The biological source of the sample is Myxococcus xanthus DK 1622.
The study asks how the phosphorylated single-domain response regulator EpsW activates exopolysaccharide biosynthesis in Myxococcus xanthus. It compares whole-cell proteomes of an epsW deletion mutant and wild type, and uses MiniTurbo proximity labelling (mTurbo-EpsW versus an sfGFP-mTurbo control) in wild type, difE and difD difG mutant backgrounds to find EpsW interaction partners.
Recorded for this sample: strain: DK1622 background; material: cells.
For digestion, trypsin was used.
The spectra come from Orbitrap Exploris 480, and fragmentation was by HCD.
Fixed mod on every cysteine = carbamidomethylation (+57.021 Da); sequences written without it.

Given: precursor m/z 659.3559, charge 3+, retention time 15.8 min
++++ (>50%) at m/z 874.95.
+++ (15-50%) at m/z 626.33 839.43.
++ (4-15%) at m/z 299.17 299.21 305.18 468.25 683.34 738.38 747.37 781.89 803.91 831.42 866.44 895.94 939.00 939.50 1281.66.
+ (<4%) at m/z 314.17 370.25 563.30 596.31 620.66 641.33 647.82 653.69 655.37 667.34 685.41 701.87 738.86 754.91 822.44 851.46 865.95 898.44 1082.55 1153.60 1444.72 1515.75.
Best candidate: VKAAIQAGRDDLAAQYASK
Confidence: 99%
Modified residues: none
Bond coverage: 13 of 18
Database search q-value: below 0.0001
Species: Myxococcus xanthus
Order taken from the database: G8-D11, A17-K19
Ions assigned:
299.21 b3
305.18 y3
370.25 b4
468.25 y4
563.30 b11(2+)
596.31 y5
626.33 y18(3+)
647.82 y12(2+)
653.69 p-NH3(3+)
655.37 b13(2+)
667.34 y6
683.34 y13(2+)
738.38 y7
738.86 y14-NH3(2+)
747.37 y14(2+)
754.91 b15(2+)
803.91 y15(2+)
839.43 y16(2+)
851.46 y8
865.95 y17-H2O(2+)
866.44 y17-NH3(2+)
874.95 y17(2+)
939.00 y18(2+)
939.50 y18(2+) isotope